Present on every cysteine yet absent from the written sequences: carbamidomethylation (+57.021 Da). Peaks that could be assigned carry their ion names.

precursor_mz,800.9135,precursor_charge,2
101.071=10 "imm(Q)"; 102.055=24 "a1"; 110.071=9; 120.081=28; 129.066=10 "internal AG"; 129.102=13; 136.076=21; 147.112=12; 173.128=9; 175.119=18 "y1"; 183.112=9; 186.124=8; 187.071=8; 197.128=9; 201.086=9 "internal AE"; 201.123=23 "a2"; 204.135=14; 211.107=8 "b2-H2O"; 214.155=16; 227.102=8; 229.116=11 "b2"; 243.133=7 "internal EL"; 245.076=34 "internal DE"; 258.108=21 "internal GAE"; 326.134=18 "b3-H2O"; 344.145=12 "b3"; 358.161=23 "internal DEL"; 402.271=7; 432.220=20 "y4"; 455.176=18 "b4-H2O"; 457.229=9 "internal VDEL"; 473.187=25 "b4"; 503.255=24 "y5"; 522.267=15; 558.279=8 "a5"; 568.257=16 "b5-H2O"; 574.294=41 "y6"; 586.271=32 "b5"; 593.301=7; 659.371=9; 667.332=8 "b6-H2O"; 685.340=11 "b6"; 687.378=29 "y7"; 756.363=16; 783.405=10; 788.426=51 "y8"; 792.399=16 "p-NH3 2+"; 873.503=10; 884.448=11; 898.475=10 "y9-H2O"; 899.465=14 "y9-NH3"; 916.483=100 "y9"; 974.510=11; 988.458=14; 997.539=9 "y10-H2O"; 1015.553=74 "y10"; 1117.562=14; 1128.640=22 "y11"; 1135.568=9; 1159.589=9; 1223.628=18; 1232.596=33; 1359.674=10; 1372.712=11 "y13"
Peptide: EVDELVQTIAAGAER (high, 99%)
PTMs: none | Chemical formula: C67H113N19O26 | Matched intensity: 68% | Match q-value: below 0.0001 | Precursor neutral mass: 1599.812 Da | Stretches of unproven order: E1-V2, G12-E14

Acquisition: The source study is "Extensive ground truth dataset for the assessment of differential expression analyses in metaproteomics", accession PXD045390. Protease used: trypsin. Note that the data were acquired on Orbitrap Exploris 480 with HCD fragmentation.